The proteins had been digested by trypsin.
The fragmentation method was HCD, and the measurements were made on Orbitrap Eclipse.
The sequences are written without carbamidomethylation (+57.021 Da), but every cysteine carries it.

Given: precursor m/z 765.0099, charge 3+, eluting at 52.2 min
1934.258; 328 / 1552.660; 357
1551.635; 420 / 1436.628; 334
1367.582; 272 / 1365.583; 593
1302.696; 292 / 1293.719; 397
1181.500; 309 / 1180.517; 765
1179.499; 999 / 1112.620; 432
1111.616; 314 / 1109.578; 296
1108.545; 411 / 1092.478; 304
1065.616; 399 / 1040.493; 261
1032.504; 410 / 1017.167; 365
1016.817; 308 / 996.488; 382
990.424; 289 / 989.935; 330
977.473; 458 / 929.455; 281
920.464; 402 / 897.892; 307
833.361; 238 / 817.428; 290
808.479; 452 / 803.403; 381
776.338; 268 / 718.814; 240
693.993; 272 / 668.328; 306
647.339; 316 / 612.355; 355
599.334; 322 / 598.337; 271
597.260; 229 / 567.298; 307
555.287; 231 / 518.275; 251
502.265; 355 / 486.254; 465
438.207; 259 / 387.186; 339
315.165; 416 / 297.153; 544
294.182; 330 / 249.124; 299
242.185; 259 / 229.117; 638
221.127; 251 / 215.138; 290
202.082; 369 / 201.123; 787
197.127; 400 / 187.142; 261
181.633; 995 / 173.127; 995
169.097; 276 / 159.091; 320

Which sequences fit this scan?
NSINAELDAWSDCAVESHFK
Probability: 99%

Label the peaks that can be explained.
ion	m/z
y2+	294.18
y4+	518.28
y7+	817.43
y9+	1092.48
y10+	1179.50
y11+	1365.58
y12+	1436.63
y12++	718.81
y13+	1551.64
y13++	776.34
y17++	989.94
b2+	202.08
b3+	315.17
b3-H2O+	297.15
int. AVES	387.19
immonium W	159.09

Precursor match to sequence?
m/z (calc) = 765.0112; error = -1.7 ppm.

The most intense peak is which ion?
Ion y10+ is the peak at m/z 1179.499: the last 10 residues (SDCAVESHFK), charge 1+.